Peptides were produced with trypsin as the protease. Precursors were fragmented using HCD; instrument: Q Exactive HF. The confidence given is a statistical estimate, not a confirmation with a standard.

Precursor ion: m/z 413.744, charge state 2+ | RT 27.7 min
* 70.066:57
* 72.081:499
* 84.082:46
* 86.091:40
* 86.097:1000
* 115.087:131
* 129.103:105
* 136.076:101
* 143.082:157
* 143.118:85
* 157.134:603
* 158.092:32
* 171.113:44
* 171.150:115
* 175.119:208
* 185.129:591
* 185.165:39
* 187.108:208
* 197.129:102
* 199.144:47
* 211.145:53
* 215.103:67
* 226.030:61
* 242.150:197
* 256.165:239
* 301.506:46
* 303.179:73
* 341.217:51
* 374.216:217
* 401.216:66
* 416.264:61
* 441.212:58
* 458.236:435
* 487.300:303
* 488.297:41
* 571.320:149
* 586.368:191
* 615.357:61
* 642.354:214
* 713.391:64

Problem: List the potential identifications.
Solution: LAALGPER (prob. 99%)

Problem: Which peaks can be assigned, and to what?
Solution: 175.119 y1 | 401.216 y3 | 458.236 y4 | 571.320 y5 | 642.354 y6 | 713.391 y7 | 185.129 b2 | 256.165 b3 | 158.092 y1-NH3 | 441.212 y4-NH3 | 157.134 a2 | 115.087 internal AA-CO | 143.082 internal AA | 143.118 internal LG-CO | 171.113 internal LG | 242.150 internal ALG | 70.066 P immonium | 86.097 L/I immonium

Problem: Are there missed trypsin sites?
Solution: Missed sites: 0.

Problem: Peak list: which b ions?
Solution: b2 and b3.